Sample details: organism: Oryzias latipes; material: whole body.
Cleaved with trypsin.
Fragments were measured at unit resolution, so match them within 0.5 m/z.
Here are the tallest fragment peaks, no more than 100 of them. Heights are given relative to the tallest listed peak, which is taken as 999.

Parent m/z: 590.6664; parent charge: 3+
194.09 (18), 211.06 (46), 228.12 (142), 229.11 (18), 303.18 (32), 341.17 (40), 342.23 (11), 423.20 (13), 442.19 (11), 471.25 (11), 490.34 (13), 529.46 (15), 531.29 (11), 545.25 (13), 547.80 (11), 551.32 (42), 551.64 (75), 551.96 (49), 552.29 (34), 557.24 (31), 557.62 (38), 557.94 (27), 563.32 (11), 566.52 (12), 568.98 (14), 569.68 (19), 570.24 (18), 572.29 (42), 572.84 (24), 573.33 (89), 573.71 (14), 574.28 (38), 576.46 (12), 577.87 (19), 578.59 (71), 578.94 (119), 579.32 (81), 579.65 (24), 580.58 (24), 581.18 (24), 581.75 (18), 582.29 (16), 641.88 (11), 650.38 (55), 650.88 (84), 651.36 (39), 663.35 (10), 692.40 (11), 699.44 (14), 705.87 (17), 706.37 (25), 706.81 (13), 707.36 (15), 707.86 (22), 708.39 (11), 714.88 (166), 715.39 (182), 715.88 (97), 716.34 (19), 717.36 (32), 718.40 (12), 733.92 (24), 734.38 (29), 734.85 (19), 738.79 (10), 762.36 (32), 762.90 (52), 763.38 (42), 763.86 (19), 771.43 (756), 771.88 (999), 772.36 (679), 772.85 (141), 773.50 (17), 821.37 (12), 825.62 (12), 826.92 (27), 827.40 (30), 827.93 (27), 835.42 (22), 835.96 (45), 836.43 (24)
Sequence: VQLELNQVKGEIDRK isolated at M+1
How sure: confident
Not ruled out: n/a
Modified residues: none
Formula: C76H133N23O25
Calculated monoisotopic mass: 1767.9843 Da
Share of listed intensity explained: 30%
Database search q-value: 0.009
Neutral mass: 1768.977 Da (M+1 peak)
Annotated peaks:
| m/z | ion |
|---|---|
| 303.18 | y2 |
| 717.36 | y6 |
| 650.38 | y11++ |
| 715.39 | y12++ |
| 771.88 | y13++ |
| 835.42 | y14++ |
| 228.12 | b2 |
| 341.17 | b3 |
| 733.92 | b13++ |
| 211.06 | b2-NH3 |
| 718.40 | y6 13C |